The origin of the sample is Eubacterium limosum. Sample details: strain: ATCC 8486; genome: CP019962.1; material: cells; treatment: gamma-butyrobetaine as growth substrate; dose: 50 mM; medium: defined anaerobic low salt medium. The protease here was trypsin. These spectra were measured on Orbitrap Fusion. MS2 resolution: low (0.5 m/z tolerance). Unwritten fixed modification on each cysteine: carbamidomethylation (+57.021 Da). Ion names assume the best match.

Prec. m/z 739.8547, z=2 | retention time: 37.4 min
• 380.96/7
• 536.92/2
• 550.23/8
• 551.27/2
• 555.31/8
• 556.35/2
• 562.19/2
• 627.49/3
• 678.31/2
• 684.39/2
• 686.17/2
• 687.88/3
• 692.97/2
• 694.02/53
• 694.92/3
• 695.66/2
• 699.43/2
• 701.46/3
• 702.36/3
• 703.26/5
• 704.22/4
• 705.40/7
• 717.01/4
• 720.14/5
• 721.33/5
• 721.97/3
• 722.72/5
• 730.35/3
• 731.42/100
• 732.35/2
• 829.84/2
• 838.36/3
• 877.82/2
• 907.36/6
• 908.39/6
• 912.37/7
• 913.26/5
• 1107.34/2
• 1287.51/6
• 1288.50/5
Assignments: 550.23 y5, 907.36 y8 +EEV, 701.46 b7, 555.31 b6-NH3, 684.39 b7-NH3, 912.37 b9-NH3, 1287.51 b12-NH3, 551.27 y5+i, 556.35 b6-NH3+i, 913.26 b9-NH3+i, 1288.50 b12-NH3+i
Proposed peptide: SNGLTVEEVPDYVG
Reliability: 90%
Molecular formula: C64H99N15O25
Monoisotopic mass: 1477.6937 Da
Cleavages seen: 3 of 13
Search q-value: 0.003
Observed mass: 1477.695 Da
Order not fixed by the main ion series: S1-V6, E8-V9, P10-G14